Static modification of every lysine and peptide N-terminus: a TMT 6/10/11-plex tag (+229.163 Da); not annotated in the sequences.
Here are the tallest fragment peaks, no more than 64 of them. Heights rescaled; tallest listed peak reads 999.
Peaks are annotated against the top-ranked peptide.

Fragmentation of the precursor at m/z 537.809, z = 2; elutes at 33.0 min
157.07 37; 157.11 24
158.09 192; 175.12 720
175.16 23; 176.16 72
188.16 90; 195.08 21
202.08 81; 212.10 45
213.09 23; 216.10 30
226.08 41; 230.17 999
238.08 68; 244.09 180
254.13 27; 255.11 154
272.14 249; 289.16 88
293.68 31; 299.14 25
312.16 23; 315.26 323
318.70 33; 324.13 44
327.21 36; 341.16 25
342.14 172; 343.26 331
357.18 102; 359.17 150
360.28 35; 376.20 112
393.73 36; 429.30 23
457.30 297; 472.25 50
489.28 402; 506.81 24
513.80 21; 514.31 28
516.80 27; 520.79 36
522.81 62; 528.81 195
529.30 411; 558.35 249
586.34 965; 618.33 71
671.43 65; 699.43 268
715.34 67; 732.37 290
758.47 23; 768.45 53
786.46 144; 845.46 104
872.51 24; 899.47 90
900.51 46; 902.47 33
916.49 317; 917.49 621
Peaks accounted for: 175.12 (y1), 289.16 (y2), 376.20 (y3), 489.28 (y4), 618.33 (y5), 732.37 (y6), 343.26 (b1), 457.30 (b2), 586.34 (b3), 699.43 (b4), 786.46 (b5), 900.51 (b6), 157.11 (y1-H2O), 158.09 (y1-NH3), 272.14 (y2-NH3), 359.17 (y3-NH3), 472.25 (y4-NH3), 715.34 (y6-NH3), 768.45 (b5-H2O), 315.26 (a1), 429.30 (a2), 558.35 (a3), 671.43 (a4), 758.47 (a5), 872.51 (a6), 528.81 (prec-H2O++), 529.30 (prec-NH3++), 202.08 (int. SN), 216.10 (int. NE-CO), 226.08 (int. NE-H2O), 244.09 (int. NE), 357.18 (int. NEI), 230.17 (intact tag)
Proposed peptide: LNEISNR (possible, 50%) or INEISNR (possible, 50%)
Precursor neutral mass: 1073.603 Da

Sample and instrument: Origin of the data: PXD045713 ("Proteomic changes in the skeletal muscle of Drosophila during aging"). Organism: Drosophila melanogaster. Protein digestion was performed with trypsin. Tandem mass spectra were obtained on Orbitrap Fusion by means of HCD fragmentation.